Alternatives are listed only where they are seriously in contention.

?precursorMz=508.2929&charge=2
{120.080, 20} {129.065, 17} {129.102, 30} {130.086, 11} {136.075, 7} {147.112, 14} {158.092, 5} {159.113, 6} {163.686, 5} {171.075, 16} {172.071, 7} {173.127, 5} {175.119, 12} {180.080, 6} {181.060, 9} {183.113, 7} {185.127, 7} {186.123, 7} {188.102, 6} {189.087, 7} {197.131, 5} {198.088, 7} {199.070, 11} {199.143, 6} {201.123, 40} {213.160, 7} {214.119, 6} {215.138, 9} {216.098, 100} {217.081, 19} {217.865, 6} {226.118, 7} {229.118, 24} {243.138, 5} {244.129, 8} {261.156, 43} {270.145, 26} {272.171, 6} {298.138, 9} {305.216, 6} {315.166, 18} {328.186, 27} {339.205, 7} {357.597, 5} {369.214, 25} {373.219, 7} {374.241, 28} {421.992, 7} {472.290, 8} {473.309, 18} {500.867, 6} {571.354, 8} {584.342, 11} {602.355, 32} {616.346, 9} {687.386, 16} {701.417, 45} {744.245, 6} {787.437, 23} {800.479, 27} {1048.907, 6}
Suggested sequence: TNVVEVLNK [99%]
Mods: none
Formula: C44H78N12O15
Precursor mass error: +0.3 ppm
Bond coverage: 7 of 8
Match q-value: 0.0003
Neutral mass: 1014.571 Da
Order taken from the database: T1-N2
Marked peaks: 129.102 [y(1)-H2O] | 130.086 [y(1)-NH3] | 147.112 [y(1)] | 186.123 [NV-CO internal] | 188.102 [a(2)] | 198.088 [b(2)-H2O] | 199.070 [b(2)-NH3] | 199.143 [VV internal] | 201.123 [VE-CO internal] | 213.160 [VL internal] | 214.119 [NV internal] | 216.098 [b(2)] | 229.118 [VE internal] | 244.129 [y(2)-NH3] | 261.156 [y(2)] | 298.138 [b(3)-NH3] | 315.166 [b(3)] | 328.186 [VVE internal] | 374.241 [y(3)] | 473.309 [y(4)] | 584.342 [y(5)-H2O] | 602.355 [y(5)] | 701.417 [y(6)] | 800.479 [y(7)]

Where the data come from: Protease used: trypsin. Run on Q Exactive HF, fragmented with HCD.